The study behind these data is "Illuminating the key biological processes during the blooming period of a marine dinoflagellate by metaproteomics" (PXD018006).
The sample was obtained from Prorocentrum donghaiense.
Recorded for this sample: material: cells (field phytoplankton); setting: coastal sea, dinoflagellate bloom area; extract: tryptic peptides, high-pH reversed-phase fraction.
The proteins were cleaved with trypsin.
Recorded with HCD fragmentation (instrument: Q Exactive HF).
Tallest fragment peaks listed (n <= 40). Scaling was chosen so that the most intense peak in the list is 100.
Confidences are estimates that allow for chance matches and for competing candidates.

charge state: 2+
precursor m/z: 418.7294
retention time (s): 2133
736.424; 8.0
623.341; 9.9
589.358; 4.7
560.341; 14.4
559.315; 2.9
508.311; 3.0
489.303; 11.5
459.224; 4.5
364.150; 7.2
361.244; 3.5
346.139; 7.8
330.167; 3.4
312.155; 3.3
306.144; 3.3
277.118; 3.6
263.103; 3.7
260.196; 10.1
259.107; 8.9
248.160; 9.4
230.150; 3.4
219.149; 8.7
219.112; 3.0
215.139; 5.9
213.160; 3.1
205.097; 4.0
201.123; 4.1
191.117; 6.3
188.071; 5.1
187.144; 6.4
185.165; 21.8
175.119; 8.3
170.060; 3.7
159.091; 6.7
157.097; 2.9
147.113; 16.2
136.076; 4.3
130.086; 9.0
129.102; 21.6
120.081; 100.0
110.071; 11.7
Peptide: (+42.01)-SFAAGLTK
Certainty: high
Other candidates: none found
PTMs: acetylation on the N-terminus
Chemical formula: C38H61N9O12
Matched intensity: 60%
Precursor neutral mass: 835.444 Da
Order not shown by the fragments: S1-F2, A4-G5
Identified fragments:
147.11  y1
248.16  y2
361.24  y3
489.30  y5
560.34  y6
277.12  b2
129.10  y1-H2O
130.09  y1-NH3
230.15  y2-H2O
201.12  y4-NH3²⁺
259.11  b2-H2O
187.14  internal-LT-CO
191.12  internal-FA-CO
215.14  internal-LT
219.11  internal-FA
120.08  imm F